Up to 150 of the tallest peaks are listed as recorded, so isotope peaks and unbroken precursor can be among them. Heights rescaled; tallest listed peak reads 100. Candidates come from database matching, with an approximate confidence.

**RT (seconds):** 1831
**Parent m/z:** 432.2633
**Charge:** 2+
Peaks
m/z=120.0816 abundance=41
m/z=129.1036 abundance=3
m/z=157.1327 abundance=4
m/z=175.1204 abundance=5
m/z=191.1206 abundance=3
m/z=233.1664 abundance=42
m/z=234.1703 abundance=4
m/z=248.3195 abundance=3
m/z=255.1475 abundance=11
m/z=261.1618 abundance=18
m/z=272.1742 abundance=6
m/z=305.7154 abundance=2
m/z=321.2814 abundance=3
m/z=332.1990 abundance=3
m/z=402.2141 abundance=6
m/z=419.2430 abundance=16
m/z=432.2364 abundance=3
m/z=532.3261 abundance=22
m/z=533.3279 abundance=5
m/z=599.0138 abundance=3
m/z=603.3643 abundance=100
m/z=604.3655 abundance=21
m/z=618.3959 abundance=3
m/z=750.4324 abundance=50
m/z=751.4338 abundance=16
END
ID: IFAIFPR
Assignment confidence: 99%
Monoisotopic mass: 862.5065 Da
Bond coverage: 6 of 6
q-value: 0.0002
Observed mass: 862.512 Da
Order not shown by the fragments: none
Fragment matches: 120.0816 is imm F | 175.1204 is y1 | 233.1664 is a2 | 234.1703 is a2 13C | 255.1475 is y2-NH3 | 261.1618 is b2 | 272.1742 is y2 | 332.1990 is b3 | 402.2141 is y3-NH3 | 419.2430 is y3 | 532.3261 is y4 | 533.3279 is y4 13C | 603.3643 is y5 | 604.3655 is y5 13C | 750.4324 is y6 | 751.4338 is y6 13C

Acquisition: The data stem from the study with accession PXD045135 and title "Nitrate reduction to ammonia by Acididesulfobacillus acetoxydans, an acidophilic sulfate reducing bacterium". The material is from Acididesulfobacillus acetoxydans. Conditions of this sample: strain: DSM 29876; material: cells; medium: anoxic basal medium with glycerol and yeast extract; time: mid-exponential phase; treatment: sulfate as electron acceptor (20 mM sulfate). Cleavage enzyme: trypsin. Spectra from Orbitrap Exploris 480, fragmentation method HCD.